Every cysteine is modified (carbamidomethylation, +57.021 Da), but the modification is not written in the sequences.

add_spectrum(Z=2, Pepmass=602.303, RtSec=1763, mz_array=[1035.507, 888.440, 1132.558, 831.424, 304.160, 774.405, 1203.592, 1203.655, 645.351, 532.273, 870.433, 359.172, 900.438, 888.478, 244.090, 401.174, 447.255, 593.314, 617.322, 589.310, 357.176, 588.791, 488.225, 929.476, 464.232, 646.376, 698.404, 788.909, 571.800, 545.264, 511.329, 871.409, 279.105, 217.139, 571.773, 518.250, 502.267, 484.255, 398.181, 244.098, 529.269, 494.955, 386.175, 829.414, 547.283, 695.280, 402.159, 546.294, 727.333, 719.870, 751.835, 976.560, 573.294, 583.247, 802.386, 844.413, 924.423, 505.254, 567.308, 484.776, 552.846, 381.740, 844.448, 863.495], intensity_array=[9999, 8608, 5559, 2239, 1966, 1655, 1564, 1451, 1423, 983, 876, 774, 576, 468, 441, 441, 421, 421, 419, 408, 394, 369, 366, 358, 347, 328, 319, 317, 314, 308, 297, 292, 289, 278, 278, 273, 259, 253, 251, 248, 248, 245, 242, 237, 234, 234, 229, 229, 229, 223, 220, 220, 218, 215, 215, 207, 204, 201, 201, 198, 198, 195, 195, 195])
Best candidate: APFGGEIIDER
Reliability: 0.99
Also possible: -
Elemental formula: C53H82N14O18
Calculated monoisotopic mass: 1202.5932 Da
Intensity explained: 74%
Neutral mass: 1202.591 Da
Residues the ladder does not order: I8-D9, E10-R11
Ions assigned:
int(GGE)	244.09
y2	304.16
int(GGEI)	357.18
int(PFGG)	359.17
y3-H2O	401.17
y3-NH3	402.16
y9²⁺	518.25
y4	532.27
y5	645.35
y6	774.41
y7	831.42
y8-H2O	870.43
y8-NH3	871.41
y8	888.44
b9	900.44
y9	1035.51
y10	1132.56
precursor	1203.59

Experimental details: Species in the dataset: Saccharomyces cerevisiae and Escherichia coli str. K-12 substr. W3110. Experimental condition: extract: newly synthesised protein eluate (amino acid-blocked streptavidin beads). Protease: trypsin. What were the spectra measured on? Bruker Daltonics timsTOF series.